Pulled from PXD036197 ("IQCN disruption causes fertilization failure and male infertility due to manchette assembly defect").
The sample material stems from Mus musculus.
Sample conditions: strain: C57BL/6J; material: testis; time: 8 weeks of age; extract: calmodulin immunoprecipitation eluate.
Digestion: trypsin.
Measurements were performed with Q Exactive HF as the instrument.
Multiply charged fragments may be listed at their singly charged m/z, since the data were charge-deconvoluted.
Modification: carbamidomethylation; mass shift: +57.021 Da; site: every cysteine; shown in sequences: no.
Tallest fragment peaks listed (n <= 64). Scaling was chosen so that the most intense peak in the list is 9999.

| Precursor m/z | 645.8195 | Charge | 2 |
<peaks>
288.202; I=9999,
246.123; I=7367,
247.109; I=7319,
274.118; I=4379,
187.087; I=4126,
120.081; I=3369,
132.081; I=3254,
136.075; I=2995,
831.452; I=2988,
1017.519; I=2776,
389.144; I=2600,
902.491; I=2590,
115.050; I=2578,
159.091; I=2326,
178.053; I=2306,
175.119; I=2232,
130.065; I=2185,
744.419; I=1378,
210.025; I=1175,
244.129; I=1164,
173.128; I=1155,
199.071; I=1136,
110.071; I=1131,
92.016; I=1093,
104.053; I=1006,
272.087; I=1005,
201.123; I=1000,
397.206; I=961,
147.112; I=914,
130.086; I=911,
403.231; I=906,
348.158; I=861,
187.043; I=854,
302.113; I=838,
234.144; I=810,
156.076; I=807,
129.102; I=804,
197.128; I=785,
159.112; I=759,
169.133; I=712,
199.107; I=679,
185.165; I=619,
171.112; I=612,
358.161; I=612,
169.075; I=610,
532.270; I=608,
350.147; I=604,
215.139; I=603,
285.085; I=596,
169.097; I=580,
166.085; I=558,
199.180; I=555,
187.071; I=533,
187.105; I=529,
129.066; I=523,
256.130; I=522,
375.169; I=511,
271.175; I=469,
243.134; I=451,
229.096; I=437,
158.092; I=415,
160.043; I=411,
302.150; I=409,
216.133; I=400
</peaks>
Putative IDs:
1. SWDASVLEDIR: 0.99
Mods: none; Elemental formula: C56H87N15O20; Theoretical neutral mass: 1289.6252 Da; Error: -0.6 ppm; Share of listed intensity explained: 46%; Bonds covered: 8 of 10; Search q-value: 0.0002; Protein: UBX domain-containing protein 6 (Ubxn6, Q99PL6); Residues: 409-419
Fragment matches: y1-NH3 (158.092), imm. W (159.091), int SV-CO (159.112), int SV-H2O (169.097), y1 (175.119), int DA (187.071), int SV (187.105), int LE-CO (215.139), int LE (243.134), a2 (246.123), y2-NH3 (271.175), b2 (274.118), y2 (288.202), int WD (302.113), int LED (358.161), b3 (389.144), y3 (403.231), y4 (532.270), y6 (744.419), y7 (831.452), y8 (902.491), y9 (1017.519)